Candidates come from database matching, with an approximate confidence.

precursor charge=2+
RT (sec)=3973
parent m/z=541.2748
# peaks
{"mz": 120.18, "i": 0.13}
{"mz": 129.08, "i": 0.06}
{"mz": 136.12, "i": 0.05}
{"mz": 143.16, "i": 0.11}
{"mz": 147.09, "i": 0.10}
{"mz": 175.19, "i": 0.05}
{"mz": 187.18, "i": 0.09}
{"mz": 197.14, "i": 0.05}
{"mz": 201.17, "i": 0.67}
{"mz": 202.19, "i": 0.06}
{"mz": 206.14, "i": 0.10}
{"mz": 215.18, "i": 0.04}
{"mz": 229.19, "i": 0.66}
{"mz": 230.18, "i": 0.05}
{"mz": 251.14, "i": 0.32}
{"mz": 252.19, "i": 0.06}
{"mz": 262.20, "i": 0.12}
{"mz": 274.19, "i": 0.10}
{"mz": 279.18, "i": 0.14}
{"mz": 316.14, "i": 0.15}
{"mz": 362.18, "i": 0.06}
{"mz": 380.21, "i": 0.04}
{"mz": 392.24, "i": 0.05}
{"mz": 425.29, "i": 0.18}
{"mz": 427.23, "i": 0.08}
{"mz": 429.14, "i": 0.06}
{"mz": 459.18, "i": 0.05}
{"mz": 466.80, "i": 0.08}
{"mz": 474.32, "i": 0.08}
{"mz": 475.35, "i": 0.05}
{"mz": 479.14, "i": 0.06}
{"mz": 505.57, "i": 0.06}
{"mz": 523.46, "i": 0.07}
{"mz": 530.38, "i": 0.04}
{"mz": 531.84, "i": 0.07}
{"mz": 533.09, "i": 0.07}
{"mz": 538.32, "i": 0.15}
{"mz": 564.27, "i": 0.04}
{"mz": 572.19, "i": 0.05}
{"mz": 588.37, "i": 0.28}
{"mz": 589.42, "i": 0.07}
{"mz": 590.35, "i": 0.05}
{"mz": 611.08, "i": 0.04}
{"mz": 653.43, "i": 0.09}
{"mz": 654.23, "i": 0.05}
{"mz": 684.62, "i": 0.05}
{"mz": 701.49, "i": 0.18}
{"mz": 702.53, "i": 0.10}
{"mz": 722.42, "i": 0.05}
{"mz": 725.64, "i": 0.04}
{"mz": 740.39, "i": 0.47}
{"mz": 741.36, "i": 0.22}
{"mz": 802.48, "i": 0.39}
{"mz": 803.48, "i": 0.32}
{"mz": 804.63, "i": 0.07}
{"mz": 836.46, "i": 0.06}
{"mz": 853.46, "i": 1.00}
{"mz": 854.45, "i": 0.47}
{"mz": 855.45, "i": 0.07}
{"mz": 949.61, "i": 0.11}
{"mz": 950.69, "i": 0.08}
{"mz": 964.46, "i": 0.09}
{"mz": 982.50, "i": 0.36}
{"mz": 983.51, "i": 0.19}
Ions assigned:
y7 853.46
a2 201.17
b2 229.19
y6 740.39
y7 13C 854.45
b7-H2O 802.48
y8 982.50
y6 13C 741.36
y8 13C 983.51
y3 425.29
y4 538.32
y2 262.20
y1 147.09
y8-H2O 964.46
y5 653.43
y7^2 427.23
y7-NH3 836.46
b4 429.14
y1-H2O 129.08
immonium Y 136.12
y6-H2O 722.42
y5 13C 654.23
Proposed sequence: VELSDLYDK 99%
PTMs: none; Elemental formula: C48H76N10O18; Calculated monoisotopic mass: 1080.5339 Da; Explained intensity: 59%; Observed mass: 1080.535 Da; Residues whose order the peaks leave open: none

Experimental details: Enzymatic digestion was performed using trypsin. Mass spectrometer: Orbitrap Fusion. Fragmentation method: HCD. Fragments were measured at unit resolution, so match them within 0.5 m/z.